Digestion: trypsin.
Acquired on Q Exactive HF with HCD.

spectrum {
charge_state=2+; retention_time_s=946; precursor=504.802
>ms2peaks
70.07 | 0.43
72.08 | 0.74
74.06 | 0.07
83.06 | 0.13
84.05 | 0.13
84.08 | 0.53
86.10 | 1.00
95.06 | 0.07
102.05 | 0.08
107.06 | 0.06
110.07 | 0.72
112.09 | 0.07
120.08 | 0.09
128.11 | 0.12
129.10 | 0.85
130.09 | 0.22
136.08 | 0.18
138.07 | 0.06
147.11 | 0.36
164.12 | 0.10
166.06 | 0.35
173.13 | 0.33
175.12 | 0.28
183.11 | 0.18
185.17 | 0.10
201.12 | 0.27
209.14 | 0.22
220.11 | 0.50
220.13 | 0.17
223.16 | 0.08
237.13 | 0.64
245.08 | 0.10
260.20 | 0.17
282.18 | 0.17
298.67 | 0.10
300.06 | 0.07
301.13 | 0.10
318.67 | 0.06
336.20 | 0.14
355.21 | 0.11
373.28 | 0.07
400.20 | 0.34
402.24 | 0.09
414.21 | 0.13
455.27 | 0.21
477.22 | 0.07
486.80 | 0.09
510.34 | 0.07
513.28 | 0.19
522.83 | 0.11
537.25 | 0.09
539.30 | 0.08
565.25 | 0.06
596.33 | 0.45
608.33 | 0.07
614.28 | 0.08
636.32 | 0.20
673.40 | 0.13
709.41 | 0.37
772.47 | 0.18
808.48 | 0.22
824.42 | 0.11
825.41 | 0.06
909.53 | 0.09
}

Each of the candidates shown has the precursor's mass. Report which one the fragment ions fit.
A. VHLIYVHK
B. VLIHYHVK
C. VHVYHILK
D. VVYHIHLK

Which one? C, VHVYHILK.

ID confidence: near certain, 99%
Marked peaks: 72.08 [imm V] | 84.08 [imm K-NH3] | 86.10 [imm L/I] | 110.07 [imm H] | 129.10 [y1-H2O] | 130.09 [y1-NH3] | 136.08 [imm Y] | 147.11 [y1] | 209.14 [a2] | 237.13 [b2] | 260.20 [y2] | 318.67 [b5^2] | 336.20 [b3] | 373.28 [y3] | 400.20 [internal HVY] | 414.21 [internal YHI] | 455.27 [y7^2] | 510.34 [y4] | 513.28 [internal VYHI] | 537.25 [internal HVYH] | 608.33 [a5] | 636.32 [b5] | 673.40 [y5] | 772.47 [y6] | 909.53 [y7]